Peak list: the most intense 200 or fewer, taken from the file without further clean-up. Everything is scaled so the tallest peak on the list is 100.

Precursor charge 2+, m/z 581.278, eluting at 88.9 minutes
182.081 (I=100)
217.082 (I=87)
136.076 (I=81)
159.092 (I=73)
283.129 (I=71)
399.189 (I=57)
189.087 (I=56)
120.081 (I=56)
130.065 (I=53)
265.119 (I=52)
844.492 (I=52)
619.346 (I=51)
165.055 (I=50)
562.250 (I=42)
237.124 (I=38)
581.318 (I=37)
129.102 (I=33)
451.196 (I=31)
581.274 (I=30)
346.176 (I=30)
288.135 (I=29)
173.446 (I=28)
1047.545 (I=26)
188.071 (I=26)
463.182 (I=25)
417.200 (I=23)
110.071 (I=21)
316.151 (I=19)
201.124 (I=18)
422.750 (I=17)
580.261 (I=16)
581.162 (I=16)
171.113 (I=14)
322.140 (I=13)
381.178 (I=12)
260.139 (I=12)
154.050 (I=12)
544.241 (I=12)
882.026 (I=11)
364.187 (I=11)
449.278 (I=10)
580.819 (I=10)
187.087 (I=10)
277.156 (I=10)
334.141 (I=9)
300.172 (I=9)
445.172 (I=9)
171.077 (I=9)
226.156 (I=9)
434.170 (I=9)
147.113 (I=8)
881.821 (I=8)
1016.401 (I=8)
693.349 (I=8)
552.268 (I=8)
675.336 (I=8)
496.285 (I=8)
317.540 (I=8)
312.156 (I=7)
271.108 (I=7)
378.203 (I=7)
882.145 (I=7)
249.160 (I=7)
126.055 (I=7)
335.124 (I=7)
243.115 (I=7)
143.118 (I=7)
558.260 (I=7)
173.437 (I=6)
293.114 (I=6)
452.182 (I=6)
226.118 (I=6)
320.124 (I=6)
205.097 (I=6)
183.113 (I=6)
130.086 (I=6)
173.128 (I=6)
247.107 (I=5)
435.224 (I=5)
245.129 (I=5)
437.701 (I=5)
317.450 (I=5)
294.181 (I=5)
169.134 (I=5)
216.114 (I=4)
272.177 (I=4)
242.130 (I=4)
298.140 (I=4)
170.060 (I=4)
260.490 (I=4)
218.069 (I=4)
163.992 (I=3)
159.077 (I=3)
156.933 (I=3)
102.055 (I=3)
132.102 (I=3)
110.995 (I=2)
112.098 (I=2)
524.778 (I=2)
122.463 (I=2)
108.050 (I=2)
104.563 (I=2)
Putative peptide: SEVTYIWTY (prob. 99%)
Calculated monoisotopic mass: 1160.5390 Da
Intensity explained: 49%
Bond coverage: 6 of 8
Protein match: Gamma-aminobutyric acid receptor subunit alpha-2 (GABRA2, P47869)
Position in protein: 192-200
Neutral mass: 1160.541 Da
Fragment matches: y1 182.081, y2 283.129, b2 217.082, b3 316.151, b4 417.200, b6 693.349, y2-H2O 265.119, y3-H2O 451.196, b3-H2O 298.140, b4-H2O 399.189, b5-H2O 562.250, b6-H2O 675.336, a2 189.087, parent 2+ 581.274, VT-CO internal 173.128, VT-H2O internal 183.113, VT internal 201.124, YI-CO internal 249.160, WT-CO internal 260.139, IW-CO internal 272.177, YI internal 277.156, WT internal 288.135, IW internal 300.172, VTY-H2O internal 346.176, VTY internal 364.187, TYI internal 378.203, Imm-E 102.055, Imm-Y 136.076, Imm-W 159.092

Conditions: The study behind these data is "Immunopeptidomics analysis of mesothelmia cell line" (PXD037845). Organism: Homo sapiens. The peptides went into the measurement without being digested by a protease. Measurements were performed with Orbitrap Fusion as the instrument.